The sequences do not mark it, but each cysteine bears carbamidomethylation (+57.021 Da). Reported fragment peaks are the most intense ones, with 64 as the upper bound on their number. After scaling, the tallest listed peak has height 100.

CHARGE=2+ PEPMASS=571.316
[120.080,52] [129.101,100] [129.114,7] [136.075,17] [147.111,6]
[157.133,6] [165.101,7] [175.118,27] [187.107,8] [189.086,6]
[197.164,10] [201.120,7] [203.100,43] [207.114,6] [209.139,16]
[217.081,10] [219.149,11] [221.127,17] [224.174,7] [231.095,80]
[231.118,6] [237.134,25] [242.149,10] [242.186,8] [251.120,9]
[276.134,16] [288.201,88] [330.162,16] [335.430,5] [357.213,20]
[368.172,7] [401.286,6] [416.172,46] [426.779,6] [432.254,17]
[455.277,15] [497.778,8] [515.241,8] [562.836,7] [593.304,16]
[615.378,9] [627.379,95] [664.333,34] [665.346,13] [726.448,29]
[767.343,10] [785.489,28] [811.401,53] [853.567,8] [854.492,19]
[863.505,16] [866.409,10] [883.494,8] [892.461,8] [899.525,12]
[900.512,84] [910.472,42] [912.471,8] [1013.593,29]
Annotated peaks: F immonium = 120.080, R immonium = 129.114, y1 = 175.118, a2 = 251.120, y2 = 288.201, internal-MHV = 368.172, y3 = 401.286, b3 = 416.172, y7++ = 432.254, y8++ = 497.778, b4 = 515.241, y5 = 627.379, y6 = 726.448, y7 = 863.505
Proposed peptide: FMHVPELIR (confidence 90%)
PTMs: none
Theoretical neutral mass: 1140.6114 Da
Cleavages seen: 7 of 8
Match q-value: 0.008
Residues the ladder does not order: P5-E6

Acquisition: Proteins were digested with trypsin. Instrument = Orbitrap Exploris 480; fragmentation = HCD.